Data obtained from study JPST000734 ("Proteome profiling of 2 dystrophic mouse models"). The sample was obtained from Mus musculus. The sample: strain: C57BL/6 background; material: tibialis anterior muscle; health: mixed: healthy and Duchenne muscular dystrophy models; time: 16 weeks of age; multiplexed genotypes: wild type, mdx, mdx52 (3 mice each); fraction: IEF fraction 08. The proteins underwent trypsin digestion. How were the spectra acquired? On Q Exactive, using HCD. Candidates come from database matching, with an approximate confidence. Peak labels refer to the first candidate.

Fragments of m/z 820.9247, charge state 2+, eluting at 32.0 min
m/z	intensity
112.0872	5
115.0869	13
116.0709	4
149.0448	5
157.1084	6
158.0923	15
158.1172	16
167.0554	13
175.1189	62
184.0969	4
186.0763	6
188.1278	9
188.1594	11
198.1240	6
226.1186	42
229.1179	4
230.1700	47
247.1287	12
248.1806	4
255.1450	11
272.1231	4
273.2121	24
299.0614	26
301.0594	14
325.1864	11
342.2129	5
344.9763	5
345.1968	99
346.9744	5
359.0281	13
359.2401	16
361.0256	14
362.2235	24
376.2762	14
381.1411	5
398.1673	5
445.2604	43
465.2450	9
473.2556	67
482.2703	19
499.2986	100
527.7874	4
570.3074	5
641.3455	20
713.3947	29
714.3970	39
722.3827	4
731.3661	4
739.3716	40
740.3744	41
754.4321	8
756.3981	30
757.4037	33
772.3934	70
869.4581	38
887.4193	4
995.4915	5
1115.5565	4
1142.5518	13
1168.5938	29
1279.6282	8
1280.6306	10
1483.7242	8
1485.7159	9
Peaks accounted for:
- y1, 175.1189
- y4, 499.2986
- y7, 772.3934
- y8, 887.4193
- y11, 1168.5938
- b1, 345.1968
- b2, 473.2556
- b3, 570.3074
- b4, 641.3455
- b5, 754.4321
- b6, 869.4581
- b9, 1142.5518
- y1-18, 157.1084
- y1-17, 158.0923
- y4-17, 482.2703
- y12-17, 1279.6282
- b8-18, 995.4915
- a2, 445.2604
- int QP-28, 198.1240
- int QP, 226.1186
- int LD, 229.1179
- int PQV, 325.1864
- R-17 immonium, 112.0872
- tag ion, 230.1700
- y12-17 13C, 1280.6306
Suggested sequence: [TMT6plex]-DQPALDGSEPQVR (very strong)
Modifications: a TMT 6/10/11-plex tag on the N-terminus | Monoisotopic mass: 1639.8369 Da | Precursor mass error: -1.2 ppm | Bond coverage: 8 of 12 | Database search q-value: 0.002 | Protein: Diphthine methyltransferase (Dph7, Q9CYU6) | Location: 48-60 | Organism: Mus musculus | Residues whose order the peaks leave open: G7-E9, P10-V12